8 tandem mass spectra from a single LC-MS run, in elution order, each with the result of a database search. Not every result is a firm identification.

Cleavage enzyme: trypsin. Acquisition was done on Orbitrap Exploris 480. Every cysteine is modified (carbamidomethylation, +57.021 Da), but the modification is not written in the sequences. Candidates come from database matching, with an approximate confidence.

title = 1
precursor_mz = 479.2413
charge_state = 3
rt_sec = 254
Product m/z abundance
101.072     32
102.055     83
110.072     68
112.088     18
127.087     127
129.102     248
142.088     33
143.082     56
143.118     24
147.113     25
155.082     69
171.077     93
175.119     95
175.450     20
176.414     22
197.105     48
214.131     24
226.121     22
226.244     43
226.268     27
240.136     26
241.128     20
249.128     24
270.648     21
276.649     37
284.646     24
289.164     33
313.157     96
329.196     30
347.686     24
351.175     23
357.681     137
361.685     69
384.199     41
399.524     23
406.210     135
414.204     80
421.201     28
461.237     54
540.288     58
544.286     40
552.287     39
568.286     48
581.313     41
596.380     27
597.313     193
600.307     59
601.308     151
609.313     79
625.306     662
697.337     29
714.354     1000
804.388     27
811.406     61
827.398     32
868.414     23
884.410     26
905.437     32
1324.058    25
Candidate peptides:
1. DGKVDGPHFGPPGR (very low, 15%)
2. AGFFPPPPHPESR (very low, 10%)
More than one peptide fits the precursor and some of the fragments.
Peak assignments (first sequence): immonium H (110.072); immonium R-NH3 (112.088); y1 (175.119); y2-H2O (214.131); y3 (329.196); y7++ (384.199); y9++ (461.237); y11++ (568.286)

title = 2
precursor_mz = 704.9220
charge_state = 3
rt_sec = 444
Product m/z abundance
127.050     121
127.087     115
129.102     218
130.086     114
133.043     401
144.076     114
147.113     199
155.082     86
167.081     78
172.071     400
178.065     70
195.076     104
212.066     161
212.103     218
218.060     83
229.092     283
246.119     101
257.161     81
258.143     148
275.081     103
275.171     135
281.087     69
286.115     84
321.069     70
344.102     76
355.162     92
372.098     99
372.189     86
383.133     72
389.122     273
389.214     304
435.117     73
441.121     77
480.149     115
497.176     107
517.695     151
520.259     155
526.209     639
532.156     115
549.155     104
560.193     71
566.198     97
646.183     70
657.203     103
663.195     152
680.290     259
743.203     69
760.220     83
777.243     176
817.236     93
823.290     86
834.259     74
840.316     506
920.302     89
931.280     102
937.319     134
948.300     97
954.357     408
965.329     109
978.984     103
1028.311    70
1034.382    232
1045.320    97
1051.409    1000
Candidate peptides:
1. NGGCCGGNGNNPNCCMNQK (high, 99%)
Chemical formula: C75H121N31O31S5; Bonds covered: 16 of 18
Peak assignments: y1-H2O (129.102); y1-NH3 (130.086); immonium C(cam) (133.043); a2 (144.076); y1 (147.113); b2 (172.071); b3-NH3 (212.066); internal-NP (212.103); internal-GC (218.060); b3 (229.092); y2-H2O (257.161); y2-NH3 (258.143); internal-NC (275.081); y2 (275.171); internal-NGN (286.115); internal-CC (321.069); b4-NH3 (372.098); y3-NH3 (372.189); b4 (389.122); y3 (389.214); y8-NH3++ (517.695); y4 (520.259); y8++ (526.209); b5 (549.155); b7 (663.195); y5 (680.290); b8-NH3 (760.220); b8 (777.243); b9-NH3 (817.236); y6-NH3 (823.290); b9 (834.259); y6 (840.316); a10 (920.302); b10-NH3 (931.280); b10 (948.300); y7 (954.357); y8-NH3 (1034.382); b11-NH3 (1045.320); y8 (1051.409)

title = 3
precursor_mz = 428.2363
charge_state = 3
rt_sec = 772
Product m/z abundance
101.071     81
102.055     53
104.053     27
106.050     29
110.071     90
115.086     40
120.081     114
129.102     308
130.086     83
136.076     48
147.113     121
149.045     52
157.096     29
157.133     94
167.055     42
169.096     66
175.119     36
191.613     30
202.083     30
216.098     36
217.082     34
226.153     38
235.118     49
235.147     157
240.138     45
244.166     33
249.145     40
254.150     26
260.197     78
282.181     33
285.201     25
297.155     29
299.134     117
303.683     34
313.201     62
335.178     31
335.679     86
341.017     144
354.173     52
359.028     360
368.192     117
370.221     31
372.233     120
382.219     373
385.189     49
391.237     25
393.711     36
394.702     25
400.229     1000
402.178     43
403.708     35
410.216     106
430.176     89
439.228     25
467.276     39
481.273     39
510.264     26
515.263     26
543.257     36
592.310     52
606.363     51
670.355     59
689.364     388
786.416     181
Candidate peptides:
1. RGVSPPPSNMLK (high, 99%)
Chemical formula: C55H95N17O16S; Bonds covered: 8 of 11
Peak assignments: immonium M (104.053); y1-H2O (129.102); y1-NH3 (130.086); y1 (147.113); internal-GV (157.096); b4-H2O++ (191.613); internal-SN (202.083); b5-H2O++ (240.138); b5++ (249.145); y2 (260.197); a3 (285.201); internal-PSN (299.134); b3 (313.201); a4 (372.233); b4-H2O (382.219); y3 (391.237); y7++ (393.711); b4 (400.229); internal-PSNM (430.176); internal-PSNML (543.257); y5 (592.310); y6 (689.364); y7 (786.416)

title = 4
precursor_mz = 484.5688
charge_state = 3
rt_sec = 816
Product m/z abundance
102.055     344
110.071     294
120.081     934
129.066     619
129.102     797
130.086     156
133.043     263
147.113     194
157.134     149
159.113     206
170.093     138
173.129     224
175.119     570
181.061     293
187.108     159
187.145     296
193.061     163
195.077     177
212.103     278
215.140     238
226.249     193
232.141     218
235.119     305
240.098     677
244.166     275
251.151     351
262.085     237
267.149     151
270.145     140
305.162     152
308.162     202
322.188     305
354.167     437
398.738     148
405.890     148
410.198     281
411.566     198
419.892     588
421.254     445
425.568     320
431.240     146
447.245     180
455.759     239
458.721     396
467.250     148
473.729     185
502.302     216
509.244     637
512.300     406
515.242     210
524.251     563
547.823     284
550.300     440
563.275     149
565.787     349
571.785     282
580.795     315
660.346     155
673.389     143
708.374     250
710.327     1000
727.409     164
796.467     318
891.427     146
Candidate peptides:
1. VSITCSGSSNNIGR (fairly high, 90%)
Chemical formula: C56H98N20O23S; Bonds covered: 5 of 13
Peak assignments: immonium C(cam) (133.043); a2 (159.113); y1 (175.119); b2 (187.108); y2 (232.141); y6 (660.346); y9 (891.427)

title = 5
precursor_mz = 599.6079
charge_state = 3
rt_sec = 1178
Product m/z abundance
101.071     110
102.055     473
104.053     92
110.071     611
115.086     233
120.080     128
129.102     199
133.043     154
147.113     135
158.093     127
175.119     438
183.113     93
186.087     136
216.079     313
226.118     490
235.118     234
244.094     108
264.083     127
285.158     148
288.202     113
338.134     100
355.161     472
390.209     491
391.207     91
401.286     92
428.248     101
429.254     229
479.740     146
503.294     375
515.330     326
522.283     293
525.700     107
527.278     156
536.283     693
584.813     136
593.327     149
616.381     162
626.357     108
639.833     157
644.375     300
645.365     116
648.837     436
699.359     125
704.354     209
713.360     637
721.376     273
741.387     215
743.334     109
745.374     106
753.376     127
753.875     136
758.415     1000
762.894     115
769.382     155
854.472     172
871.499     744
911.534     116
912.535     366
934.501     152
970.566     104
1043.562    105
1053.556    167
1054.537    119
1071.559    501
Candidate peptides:
1. CMLDRNEDM(ox)LITGGR (low, 60%)
2. CM(ox)LDRNEDMLITGGR (very low, 30%)
The fragments leave the site open.
Peak assignments (first sequence): immonium E (102.055); immonium M (104.053); a1 (133.043); y1-NH3 (158.093); y1 (175.119); a2 (264.083); y4 (390.209); y5 (503.294); y6 (616.381); y13-CH4SO++ (721.376); y13++ (753.376); y13++ isotope (753.875)

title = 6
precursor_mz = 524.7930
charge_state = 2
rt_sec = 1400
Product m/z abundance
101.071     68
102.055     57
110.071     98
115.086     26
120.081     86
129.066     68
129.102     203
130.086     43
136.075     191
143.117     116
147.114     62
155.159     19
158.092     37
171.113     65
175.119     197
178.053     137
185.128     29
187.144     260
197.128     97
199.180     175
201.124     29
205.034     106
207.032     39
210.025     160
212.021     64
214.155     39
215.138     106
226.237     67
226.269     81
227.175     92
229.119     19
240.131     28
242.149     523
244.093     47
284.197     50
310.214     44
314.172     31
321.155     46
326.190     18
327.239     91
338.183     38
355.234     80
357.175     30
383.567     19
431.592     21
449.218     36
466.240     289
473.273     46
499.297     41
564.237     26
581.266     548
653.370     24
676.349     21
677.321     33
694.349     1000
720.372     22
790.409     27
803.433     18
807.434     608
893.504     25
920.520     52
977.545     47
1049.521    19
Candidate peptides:
1. AGLLLDQYR (high, 99%)
Chemical formula: C47H77N13O14; Bonds covered: 8 of 8
Peak assignments: a2 (101.071); b2 (129.066); immonium Y (136.075); internal-GL-CO (143.117); y1-NH3 (158.092); internal-GL (171.113); y1 (175.119); internal-LL-CO (199.180); internal-LD-CO (201.124); a3 (214.155); internal-LL (227.175); internal-LD (229.119); b3 (242.149); internal-DQ (244.093); internal-GLL (284.197); y2-NH3 (321.155); a4 (327.239); y2 (338.183); b4 (355.234); internal-LDQ (357.175); y3-NH3 (449.218); y3 (466.240); y4-NH3 (564.237); y4 (581.266); y5-H2O (676.349); y5-NH3 (677.321); y5 (694.349); y6-NH3 (790.409); y6 (807.434); y7 (920.520); y8 (977.545)

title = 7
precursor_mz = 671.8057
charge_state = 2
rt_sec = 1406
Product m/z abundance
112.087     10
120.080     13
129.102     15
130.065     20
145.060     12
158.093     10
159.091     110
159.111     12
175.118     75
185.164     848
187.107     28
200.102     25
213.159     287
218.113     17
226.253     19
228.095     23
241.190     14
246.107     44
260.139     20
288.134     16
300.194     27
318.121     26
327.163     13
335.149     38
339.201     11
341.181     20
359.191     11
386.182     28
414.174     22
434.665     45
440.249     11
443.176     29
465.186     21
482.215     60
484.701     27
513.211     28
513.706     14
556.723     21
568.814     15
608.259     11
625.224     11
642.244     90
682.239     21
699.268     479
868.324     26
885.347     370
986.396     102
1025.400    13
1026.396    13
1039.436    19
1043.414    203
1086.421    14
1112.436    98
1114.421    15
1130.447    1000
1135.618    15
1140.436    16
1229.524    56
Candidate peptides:
1. LVSGTWGCFCR (high, 99%)
Chemical formula: C58H87N17O16S2; Bonds covered: 10 of 10
Peak assignments: immonium R-NH3 (112.087); immonium F (120.080); internal-SG (145.060); y1-NH3 (158.093); immonium W (159.091); internal-VS-CO (159.111); y1 (175.118); a2 (185.164); internal-VS (187.107); b2 (213.159); internal-SGT-H2O (228.095); internal-SGT (246.107); internal-TW-CO (260.139); internal-TW (288.134); b3 (300.194); y2-NH3 (318.121); y2 (335.149); b4-H2O (339.201); y6-NH3++ (434.665); b5-H2O (440.249); y6++ (443.176); y3-NH3 (465.186); y3 (482.215); y7-H2O++ (484.701); y8-H2O++ (513.211); y9-H2O++ (556.723); y4-NH3 (625.224); y4 (642.244); y5-NH3 (682.239); y5 (699.268); y6-NH3 (868.324); y6 (885.347); y7 (986.396); y8-H2O (1025.400); y8-NH3 (1026.396); y8 (1043.414); y9-H2O (1112.436); y9 (1130.447); y10 (1229.524)

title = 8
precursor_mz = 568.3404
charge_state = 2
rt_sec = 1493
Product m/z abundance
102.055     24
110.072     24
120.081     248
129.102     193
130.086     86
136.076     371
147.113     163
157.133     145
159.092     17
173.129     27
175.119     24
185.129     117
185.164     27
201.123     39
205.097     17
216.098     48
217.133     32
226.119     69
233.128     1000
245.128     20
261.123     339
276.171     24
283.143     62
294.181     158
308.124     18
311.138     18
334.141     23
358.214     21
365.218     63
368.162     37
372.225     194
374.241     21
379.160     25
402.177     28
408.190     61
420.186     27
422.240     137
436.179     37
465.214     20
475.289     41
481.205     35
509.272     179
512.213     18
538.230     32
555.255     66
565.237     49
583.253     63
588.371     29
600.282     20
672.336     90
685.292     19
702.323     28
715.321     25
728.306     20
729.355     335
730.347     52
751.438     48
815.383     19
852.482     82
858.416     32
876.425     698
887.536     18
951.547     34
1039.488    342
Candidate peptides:
1. ALVTYITNIK (high, 99%)
Chemical formula: C53H90N12O15; Bonds covered: 7 of 9
Peak assignments: y1-H2O (129.102); y1-NH3 (130.086); immonium Y (136.076); y1 (147.113); a2 (157.133); b2 (185.129); y3 (374.241); y4 (475.289); y5 (588.371); y6 (751.438); y7 (852.482); y8 (951.547)